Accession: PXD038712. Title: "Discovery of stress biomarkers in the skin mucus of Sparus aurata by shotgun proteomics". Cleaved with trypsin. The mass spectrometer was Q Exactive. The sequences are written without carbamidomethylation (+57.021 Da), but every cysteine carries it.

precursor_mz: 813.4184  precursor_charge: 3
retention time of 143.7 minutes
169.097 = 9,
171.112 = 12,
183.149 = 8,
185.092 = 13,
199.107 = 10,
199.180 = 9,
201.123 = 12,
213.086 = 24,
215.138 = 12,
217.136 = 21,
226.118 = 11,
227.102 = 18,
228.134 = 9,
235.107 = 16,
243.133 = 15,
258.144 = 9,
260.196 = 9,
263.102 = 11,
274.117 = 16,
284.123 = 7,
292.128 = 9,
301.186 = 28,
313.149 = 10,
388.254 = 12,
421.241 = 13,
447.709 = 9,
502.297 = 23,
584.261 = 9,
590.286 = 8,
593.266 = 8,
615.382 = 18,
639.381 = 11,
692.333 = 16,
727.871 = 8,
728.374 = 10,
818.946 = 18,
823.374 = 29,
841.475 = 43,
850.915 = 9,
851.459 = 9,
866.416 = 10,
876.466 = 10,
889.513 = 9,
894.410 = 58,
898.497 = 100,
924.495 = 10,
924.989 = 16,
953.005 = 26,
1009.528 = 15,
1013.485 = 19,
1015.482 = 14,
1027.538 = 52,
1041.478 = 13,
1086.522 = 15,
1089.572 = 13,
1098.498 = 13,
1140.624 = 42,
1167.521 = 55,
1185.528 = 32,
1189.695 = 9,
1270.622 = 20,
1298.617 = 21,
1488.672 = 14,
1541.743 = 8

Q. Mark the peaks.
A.
ion	m/z
int. PE-CO	199.107
int. SI	201.123
int. LE-CO	215.138
int. PE	227.102
int. LN	228.134
int. LE	243.133
int. ASV	258.144
y_2+	260.196
int. FGS-H2O	274.117
int. EGP	284.123
int. FGS	292.128
y_3+	388.254
y_7++	421.241
b_8++	447.709
y_4+	502.297
b_11-H2O++	584.261
b_5+	593.266
y_5+	615.382
b_6+	692.333
b_7+	823.374
y_7+	841.475
a_8+	866.416
b_8+	894.410
y_8+	898.497
y_9-H2O+	1009.528
a_9+	1013.485
y_9+	1027.538
b_9+	1041.478
b_10+	1098.498
y_10+	1140.624
b_11-H2O+	1167.521
b_11+	1185.528
a_12+	1270.622
b_12+	1298.617

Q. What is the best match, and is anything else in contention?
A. YRDASVMAFGSILEGPELNQLK (99%)

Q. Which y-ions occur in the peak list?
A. y2, y3, y4, y5, y7, y8, y9 and y10.

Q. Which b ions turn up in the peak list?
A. b5, b6, b7, b8, b9, b10, b11 and b12.